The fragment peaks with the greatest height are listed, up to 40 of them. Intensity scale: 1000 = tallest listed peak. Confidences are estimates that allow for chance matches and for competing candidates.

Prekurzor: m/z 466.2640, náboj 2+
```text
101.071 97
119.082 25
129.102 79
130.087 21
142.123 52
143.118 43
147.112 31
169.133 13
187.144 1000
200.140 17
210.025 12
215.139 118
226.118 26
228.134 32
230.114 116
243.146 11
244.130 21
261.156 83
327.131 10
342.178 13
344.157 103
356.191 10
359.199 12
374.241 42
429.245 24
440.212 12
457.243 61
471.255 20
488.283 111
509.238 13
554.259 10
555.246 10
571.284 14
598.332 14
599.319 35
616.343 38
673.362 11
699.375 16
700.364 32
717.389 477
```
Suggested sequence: TITQNLNK
Match confidence: 99%
Other candidates: none close
PTMs: none; Molecular formula: C39H70N12O14; Calculated monoisotopic mass: 930.5134 Da; Precursor mass error: +0.0 ppm; Backbone bonds with an ion: 6 of 7; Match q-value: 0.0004
Peaks accounted for:
```text
101.071 97 "imm. Q"
119.082 25 "?"
129.102 79 "y1-H2O"
130.087 21 "y1-NH3"
142.123 52 "?"
143.118 43 "?"
147.112 31 "y1"
169.133 13 "?"
187.144 1000 "a2"
200.140 17 "internal NL-CO"
210.025 12 "?"
215.139 118 "b2"
226.118 26 "?"
228.134 32 "internal NL"
230.114 116 "internal TQ"
243.146 11 "y2-H2O"
244.130 21 "y2-NH3"
261.156 83 "y2"
327.131 10 "?"
342.178 13 "internal NLN"
344.157 103 "internal TQN"
356.191 10 "internal QNL"
359.199 12 "y6++"
374.241 42 "y3"
429.245 24 "?"
440.212 12 "?"
457.243 61 "internal ITQN"
471.255 20 "y4-NH3"
488.283 111 "y4"
509.238 13 "?"
554.259 10 "?"
555.246 10 "?"
571.284 14 "?"
598.332 14 "?"
599.319 35 "y5-NH3"
616.343 38 "y5"
673.362 11 "?"
699.375 16 "y6-H2O"
700.364 32 "y6-NH3"
717.389 477 "y6"
```

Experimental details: Peptides were produced with trypsin as the protease. The measurements used Q Exactive as the mass spectrometer and HCD for fragmentation.